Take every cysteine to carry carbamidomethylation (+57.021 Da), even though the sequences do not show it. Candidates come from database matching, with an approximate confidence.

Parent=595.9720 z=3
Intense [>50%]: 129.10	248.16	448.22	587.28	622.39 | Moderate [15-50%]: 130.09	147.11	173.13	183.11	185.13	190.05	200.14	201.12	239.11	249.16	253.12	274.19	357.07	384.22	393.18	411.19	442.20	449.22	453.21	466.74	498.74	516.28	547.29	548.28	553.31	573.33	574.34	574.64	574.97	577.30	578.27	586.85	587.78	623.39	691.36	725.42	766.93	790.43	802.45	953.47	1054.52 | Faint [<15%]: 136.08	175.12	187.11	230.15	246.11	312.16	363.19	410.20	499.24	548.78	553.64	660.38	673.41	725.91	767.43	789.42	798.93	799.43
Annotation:
175.12 → y(1)
274.19 → y(2)
312.16 → b(2)
410.20 → b(6)++
466.74 → b(7)++
548.28 → y(10)++
673.41 → b(5)-H2O
691.36 → b(5)
802.45 → b(6)-NH3
Rank 1: [Acetyl]-RLIEHQLGAES[Phospho]VGVR 98%
PTMs: acetylation on the N-terminus and phosphorylation on S11 | Elemental formula: C73H125N24O26P | Precursor neutral mass: 1784.894 Da

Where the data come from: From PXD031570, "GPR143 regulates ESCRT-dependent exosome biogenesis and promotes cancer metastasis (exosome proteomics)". Taxon: Homo sapiens. Experimental condition: strain: MCF7; material: exosomes. MS used: Q Exactive. Fragments were measured at unit resolution, so match them within 0.5 m/z.